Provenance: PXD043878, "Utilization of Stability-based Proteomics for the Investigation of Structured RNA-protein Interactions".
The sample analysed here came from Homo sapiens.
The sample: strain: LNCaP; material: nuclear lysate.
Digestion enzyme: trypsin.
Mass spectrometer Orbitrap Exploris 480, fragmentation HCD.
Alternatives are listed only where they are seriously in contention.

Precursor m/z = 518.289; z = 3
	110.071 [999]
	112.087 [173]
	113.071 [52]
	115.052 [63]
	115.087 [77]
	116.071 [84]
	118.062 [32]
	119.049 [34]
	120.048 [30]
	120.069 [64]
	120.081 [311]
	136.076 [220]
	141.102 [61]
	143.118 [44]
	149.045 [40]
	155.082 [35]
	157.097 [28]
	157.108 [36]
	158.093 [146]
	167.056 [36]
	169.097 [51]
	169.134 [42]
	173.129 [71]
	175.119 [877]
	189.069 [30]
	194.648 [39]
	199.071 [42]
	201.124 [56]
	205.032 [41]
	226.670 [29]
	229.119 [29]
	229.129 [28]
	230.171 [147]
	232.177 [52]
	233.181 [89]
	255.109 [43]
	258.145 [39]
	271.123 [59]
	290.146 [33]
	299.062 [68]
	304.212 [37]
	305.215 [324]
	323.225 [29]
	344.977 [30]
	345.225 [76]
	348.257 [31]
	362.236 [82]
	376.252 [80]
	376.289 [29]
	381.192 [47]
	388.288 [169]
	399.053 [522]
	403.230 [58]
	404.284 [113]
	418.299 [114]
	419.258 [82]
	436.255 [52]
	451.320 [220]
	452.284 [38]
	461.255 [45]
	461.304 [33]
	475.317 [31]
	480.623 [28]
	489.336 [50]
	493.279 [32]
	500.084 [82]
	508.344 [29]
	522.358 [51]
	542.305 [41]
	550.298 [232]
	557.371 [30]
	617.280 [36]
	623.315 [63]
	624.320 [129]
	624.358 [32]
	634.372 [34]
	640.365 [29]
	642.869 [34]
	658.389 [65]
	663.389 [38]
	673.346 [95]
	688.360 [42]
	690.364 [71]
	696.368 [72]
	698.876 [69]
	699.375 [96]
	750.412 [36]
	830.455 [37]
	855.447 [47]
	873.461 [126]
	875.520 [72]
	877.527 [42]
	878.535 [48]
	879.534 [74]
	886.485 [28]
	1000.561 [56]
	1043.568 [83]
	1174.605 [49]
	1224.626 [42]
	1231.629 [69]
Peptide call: [TMTpro]-GMGLSLMRLDR
Conf.: 99%
Mods: a TMTpro tag on the N-terminus | Chemical formula: C59[13C]7H118N18[15N]2O18S2 | Cleavages seen: 8 of 10 | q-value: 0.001 | From protein: Fatty acid synthase (FASN, P49327) | Location: 505-515 | Stretches of unproven order: L6-R8
Fragment annotation: 112.087 = immonium R-NH3 | 157.108 = y1-H2O | 158.093 = y1-NH3 | 175.119 = y1 | 258.145 = int. GLS | 290.146 = y2 | 305.215 = whole tag | 362.236 = b1 | 403.230 = y3 | 493.279 = b2 | 542.305 = y4-NH3 | 550.298 = b3 | 663.389 = b4 | 673.346 = y5-NH3 | 750.412 = b5 | 873.461 = y7-NH3 | 1043.568 = y9-NH3 | 1174.605 = y10-NH3